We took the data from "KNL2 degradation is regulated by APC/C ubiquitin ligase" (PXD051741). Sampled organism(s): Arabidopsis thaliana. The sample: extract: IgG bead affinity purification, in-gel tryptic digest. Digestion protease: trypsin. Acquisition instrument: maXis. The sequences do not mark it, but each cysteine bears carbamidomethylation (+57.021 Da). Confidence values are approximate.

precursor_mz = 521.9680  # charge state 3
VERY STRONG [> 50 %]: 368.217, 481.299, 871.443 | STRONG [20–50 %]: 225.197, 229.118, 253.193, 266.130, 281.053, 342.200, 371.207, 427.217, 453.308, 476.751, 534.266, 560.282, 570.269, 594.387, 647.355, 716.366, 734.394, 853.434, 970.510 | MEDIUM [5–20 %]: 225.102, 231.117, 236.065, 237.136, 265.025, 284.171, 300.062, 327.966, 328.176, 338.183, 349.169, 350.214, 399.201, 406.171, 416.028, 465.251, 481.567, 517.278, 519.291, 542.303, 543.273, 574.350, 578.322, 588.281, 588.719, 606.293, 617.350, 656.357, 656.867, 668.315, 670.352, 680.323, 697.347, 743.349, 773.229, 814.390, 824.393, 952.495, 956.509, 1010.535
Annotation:
mz,ion
284.171,y(2)
371.207,y(3)
534.266,y(4)
647.355,y(5)
734.394,y(6)
871.443,y(7)
970.510,y(8)
542.303,y(9)^2
656.357,y(11)^2
253.193,b(2)
368.217,b(3)
481.299,b(4)
594.387,b(5)
716.366,y(6)-H2O
853.434,y(7)-H2O
427.217,y(7)-H2O^2
952.495,y(8)-H2O
476.751,y(8)-H2O^2
225.197,a(2)
453.308,a(4)
229.118,int. LD
237.136,int. VH
338.183,int. HSL
Matches:
#1 (+26)-LLDLIVHSLYSHK (confidence 90%)
PTMs: an acetaldehyde adduct on the N-terminus; Monoisotopic mass: 1562.8821 Da; Error: +0.1 ppm; Measured neutral mass: 1562.882 Da; Residues whose order the peaks leave open: L1-L2, H12-K13